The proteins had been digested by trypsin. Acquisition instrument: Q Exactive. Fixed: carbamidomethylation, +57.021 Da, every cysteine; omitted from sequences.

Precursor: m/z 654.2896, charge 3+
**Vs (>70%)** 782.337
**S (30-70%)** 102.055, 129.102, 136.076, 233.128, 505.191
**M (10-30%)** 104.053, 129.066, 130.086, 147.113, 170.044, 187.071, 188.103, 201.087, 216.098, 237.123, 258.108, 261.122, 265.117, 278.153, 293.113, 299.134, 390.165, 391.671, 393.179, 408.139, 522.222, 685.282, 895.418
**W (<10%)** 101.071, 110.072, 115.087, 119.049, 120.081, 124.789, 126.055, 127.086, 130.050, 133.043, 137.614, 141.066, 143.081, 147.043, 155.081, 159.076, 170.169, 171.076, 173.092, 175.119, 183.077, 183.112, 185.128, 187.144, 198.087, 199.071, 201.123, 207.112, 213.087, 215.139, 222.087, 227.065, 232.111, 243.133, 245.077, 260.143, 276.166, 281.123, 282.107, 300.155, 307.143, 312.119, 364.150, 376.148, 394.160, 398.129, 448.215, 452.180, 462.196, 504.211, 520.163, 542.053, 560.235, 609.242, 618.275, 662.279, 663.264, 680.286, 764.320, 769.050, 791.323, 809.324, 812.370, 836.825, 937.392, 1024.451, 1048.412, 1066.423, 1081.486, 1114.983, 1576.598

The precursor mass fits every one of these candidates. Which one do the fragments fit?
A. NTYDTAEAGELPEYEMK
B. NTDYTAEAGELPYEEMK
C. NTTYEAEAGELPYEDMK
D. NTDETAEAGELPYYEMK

C (NTTYEAEAGELPYEDMK). Matches among the b and y ions: 3 for A, 3 for B, 17 for C and 3 for D.

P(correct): 0.99
Peak annotations:
mz,ion
101.071,internal AG-CO
102.055,imm. E
104.053,imm. M
129.066,internal AG
129.102,y1-H2O
130.086,y1-NH3
136.076,imm. Y
147.113,y1
159.076,internal GE-CO
173.092,internal EA-CO
183.077,internal EA-H2O
187.071,internal GE
188.103,a2
198.087,b2-H2O
199.071,b2-NH3
201.087,internal EA
215.139,internal EL-CO
216.098,b2
227.065,internal ED-H2O
237.123,internal TY-CO
243.133,internal EL
245.077,internal ED
258.108,internal EAG
260.143,y2-H2O
261.122,y2-NH3
265.117,internal TY
278.153,y2
293.113,internal YE
299.134,b3-H2O
300.155,internal GEL
364.150,internal YEA
376.148,y3-NH3
390.165,internal PYE
391.671,y6^2
393.179,y3
394.160,internal TYE
408.139,internal YED
448.215,y7^2
462.196,b4-H2O
504.211,y4-H2O
505.191,y4-NH3
522.222,y4
609.242,b5
662.279,b6-H2O
663.264,b6-NH3
680.286,b6
685.282,y5
764.320,y6-H2O
782.337,y6
791.323,b7-H2O
809.324,b7
895.418,y7
937.392,b9
1024.451,y8
1048.412,b10-H2O
1066.423,b10
1081.486,y9